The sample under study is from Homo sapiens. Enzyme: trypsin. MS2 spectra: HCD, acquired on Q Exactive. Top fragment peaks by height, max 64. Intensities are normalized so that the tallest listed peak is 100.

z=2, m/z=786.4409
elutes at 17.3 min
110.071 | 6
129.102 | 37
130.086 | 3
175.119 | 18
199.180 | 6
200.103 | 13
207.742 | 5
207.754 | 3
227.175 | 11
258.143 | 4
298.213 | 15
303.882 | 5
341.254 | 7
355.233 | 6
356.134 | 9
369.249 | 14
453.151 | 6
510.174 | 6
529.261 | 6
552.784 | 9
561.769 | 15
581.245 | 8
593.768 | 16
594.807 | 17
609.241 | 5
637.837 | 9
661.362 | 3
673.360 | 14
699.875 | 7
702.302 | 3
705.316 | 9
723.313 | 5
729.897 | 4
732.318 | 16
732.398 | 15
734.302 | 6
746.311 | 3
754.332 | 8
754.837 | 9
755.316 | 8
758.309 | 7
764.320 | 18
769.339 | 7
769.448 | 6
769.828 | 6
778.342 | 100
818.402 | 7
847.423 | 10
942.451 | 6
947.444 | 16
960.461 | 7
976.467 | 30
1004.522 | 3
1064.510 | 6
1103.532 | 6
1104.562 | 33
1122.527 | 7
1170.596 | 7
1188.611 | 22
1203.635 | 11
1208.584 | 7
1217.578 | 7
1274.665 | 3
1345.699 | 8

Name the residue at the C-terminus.
Arginine (R).

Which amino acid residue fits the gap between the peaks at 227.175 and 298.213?
Spacing 71.038 -> alanine (A), residue mass 71.037.

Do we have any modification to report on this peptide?
None.

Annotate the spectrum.
  175.119 y1
  661.362 y6
  732.398 y7
  847.423 y8
  976.467 y9
  1104.562 y10
  552.784 y10^2+
  1203.635 y11
  1274.665 y12
  637.837 y12^2+
  1345.699 y13
  673.360 y13^2+
  729.897 y14^2+
  227.175 b2
  298.213 b3
  369.249 b4
  199.180 a2
  341.254 a4
  355.233 int. LAAV

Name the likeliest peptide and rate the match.
1. LLAAVKEDAAATKDR - 99%

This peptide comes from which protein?
Kinectin (KTN1, Q86UP2), residues 340 to 354.

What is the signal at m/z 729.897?
m/z 729.897 represents y14^2+, namely the last 14 residues (LAAVKEDAAATKDR), charge 2+.

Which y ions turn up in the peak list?
y1, y6, y7, y8, y9, y10, y11, y12, y13 and y14.